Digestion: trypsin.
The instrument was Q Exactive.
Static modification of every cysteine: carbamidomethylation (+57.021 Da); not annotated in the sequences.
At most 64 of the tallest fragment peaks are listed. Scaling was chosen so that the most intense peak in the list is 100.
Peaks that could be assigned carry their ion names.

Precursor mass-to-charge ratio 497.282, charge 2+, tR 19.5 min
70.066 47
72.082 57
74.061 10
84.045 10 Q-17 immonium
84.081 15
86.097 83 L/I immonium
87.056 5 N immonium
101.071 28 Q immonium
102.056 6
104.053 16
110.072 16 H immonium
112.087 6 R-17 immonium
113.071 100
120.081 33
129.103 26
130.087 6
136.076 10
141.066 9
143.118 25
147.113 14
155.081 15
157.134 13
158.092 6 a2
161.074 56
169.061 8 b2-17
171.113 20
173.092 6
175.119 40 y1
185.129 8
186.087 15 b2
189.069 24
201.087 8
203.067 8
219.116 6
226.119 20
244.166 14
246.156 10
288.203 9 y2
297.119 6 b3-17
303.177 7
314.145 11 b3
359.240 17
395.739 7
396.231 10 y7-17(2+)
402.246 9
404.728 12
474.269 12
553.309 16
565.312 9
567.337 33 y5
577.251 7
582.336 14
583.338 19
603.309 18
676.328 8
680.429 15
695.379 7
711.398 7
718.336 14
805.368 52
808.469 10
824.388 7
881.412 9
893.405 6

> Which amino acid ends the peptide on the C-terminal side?
Arginine, R.

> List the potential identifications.
ANQLAAHLR
Match confidence: high
Probable co-eluting peptide: GMSDEDLAR (2+), giving b2 189.07, y2 246.16, y3 359.24, y4 474.27, y5 603.31, y6 718.34, y7 805.37